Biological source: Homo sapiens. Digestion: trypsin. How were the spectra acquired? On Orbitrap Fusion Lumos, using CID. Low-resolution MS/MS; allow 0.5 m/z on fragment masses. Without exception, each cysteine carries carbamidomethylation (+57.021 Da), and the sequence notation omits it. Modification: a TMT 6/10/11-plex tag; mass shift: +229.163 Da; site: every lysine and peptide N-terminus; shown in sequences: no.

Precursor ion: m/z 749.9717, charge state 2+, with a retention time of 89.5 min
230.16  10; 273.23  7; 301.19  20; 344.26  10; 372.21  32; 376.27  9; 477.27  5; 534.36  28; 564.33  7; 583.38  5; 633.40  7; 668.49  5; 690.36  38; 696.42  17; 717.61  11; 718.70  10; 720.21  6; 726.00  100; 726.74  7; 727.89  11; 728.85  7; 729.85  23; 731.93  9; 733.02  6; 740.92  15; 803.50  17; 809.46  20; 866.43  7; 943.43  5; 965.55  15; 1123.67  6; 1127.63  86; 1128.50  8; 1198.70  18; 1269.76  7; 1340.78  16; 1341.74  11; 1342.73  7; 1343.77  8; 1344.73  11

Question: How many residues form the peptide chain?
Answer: Length: 12 residues.

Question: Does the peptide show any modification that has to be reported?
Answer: The answer is no.

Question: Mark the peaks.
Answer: 273.23 [a1+], 301.19 [b1+], 344.26 [a2+], 372.21 [b2+], 376.27 [y1+], 477.27 [y2+], 534.36 [y3+], 564.33 [y10++], 583.38 [b5+], 633.40 [y4+], 668.49 [a6+], 690.36 [y5+], 696.42 [b6+], 740.92 [precursor-H2O++], 803.50 [y6+], 809.46 [b7+], 866.43 [b8+], 965.55 [b9+], 1123.67 [b11+], 1127.63 [y10+], 1128.50 [y10+ 13C], 1198.70 [y11+]

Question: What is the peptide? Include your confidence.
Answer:
#1 AAPGGLIGVGTK (0.99)

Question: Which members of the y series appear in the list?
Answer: y1, y2, y3, y4, y5, y6, y10 and y11.